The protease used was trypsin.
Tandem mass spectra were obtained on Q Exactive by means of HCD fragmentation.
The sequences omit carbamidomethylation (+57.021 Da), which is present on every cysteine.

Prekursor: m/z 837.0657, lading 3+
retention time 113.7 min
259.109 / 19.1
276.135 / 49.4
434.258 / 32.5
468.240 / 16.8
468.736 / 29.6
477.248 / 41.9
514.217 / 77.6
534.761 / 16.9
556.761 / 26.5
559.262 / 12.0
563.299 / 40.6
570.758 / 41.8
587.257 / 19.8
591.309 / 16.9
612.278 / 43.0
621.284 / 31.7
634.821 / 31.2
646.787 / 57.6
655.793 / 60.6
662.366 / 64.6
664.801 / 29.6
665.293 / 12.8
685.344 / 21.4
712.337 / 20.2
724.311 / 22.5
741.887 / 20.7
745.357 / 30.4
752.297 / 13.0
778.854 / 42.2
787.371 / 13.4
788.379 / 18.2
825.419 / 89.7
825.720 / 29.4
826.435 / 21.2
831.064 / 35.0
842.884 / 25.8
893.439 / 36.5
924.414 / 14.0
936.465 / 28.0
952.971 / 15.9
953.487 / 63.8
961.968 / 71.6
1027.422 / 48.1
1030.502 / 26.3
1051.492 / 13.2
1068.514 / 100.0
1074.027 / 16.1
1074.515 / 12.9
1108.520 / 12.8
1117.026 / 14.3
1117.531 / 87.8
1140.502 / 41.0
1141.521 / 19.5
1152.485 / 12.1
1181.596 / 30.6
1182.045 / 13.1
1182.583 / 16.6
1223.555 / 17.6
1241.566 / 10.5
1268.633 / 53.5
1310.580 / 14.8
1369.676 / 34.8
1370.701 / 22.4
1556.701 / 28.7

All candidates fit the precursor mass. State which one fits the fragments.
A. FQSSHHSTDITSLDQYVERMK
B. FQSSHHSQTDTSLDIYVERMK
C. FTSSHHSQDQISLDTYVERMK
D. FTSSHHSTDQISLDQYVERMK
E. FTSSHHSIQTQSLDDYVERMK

Final answer: A, FQSSHHSTDITSLDQYVERMK. Matched b and y ion counts: 34 for A, 15 for B, 10 for C, 20 for D and 7 for E.

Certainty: 99%
Ions assigned:
259.11 → b2-NH3
276.14 → b2
434.26 → y3
468.24 → y7-H2O++
468.74 → y7-NH3++
477.25 → y7++
514.22 → b9++
534.76 → y8++
559.26 → a5
563.30 → y4
570.76 → b10++
587.26 → b5
591.31 → y9++
612.28 → b11-H2O++
621.28 → b11++
634.82 → y10++
655.79 → b12-H2O++
662.37 → y5
664.80 → b12++
685.34 → y11++
712.34 → b13-H2O++
724.31 → b6
741.89 → y12++
745.36 → y19+++
778.85 → b14++
831.06 → precursor-H2O+++
842.88 → b15++
893.44 → y15++
924.41 → b16++
936.47 → y7-NH3
952.97 → y16-H2O++
953.49 → y7
961.97 → y16++
1027.42 → b9
1030.50 → y17++
1051.49 → y8-NH3
1068.51 → y8
1074.03 → y18++
1108.52 → y19-H2O++
1117.53 → y19++
1140.50 → b10
1181.60 → y9
1182.05 → b20++
1223.56 → b11-H2O
1241.57 → b11
1268.63 → y10
1310.58 → b12-H2O
1369.68 → y11
1556.70 → b14